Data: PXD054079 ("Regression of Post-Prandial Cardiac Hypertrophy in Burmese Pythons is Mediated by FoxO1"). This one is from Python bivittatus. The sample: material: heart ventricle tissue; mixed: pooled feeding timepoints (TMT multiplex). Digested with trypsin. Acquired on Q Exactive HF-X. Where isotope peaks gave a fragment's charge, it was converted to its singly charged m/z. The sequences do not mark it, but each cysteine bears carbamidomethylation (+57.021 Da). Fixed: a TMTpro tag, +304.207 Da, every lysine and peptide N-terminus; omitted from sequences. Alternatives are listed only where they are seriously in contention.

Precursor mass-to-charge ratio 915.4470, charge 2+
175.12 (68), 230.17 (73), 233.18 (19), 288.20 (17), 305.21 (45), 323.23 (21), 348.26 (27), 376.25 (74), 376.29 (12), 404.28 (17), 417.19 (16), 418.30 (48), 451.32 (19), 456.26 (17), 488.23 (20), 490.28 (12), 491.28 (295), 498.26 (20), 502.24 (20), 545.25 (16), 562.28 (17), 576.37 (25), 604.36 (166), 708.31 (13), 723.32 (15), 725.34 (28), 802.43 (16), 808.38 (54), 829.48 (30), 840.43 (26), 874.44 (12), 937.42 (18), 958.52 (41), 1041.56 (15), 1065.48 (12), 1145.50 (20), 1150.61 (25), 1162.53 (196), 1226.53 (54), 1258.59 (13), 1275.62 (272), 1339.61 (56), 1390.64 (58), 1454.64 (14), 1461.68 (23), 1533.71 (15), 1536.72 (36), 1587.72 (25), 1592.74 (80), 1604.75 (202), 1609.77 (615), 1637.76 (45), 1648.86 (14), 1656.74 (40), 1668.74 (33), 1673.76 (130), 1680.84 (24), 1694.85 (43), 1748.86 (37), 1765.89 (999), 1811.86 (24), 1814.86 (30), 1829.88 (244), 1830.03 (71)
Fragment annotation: y1 (175.12), y2 (288.20), y4 (562.28), y5 (725.34), y9 (1226.53), y10 (1339.61), y11 (1454.64), b1 (376.25), b2 (491.28), b3 (604.36), b5 (829.48), b6 (958.52), y4-NH3 (545.25), y5-NH3 (708.31), y6-CH4SO (808.38), y7-CH4SO (937.42), y8-CH4SO (1065.48), y9-CH4SO (1162.53), y10-CH4SO (1275.62), y11-CH4SO (1390.64), b7-CH4SO (1041.56), b11-H2O (1637.76), a1 (348.26), a3 (576.37), parent (1829.88), intact tag (305.21)
Candidates: {"ADLPQEM[+15.9949]YNCLR": 0.99}
Chemical formula: C71[13C]7H125N19[15N]2O25S2
Mass error: +1.2 ppm
Protein's organism: Python bivittatus
Observed mass: 1828.879 Da
Residues the ladder does not order: P4-Q5, N9-C10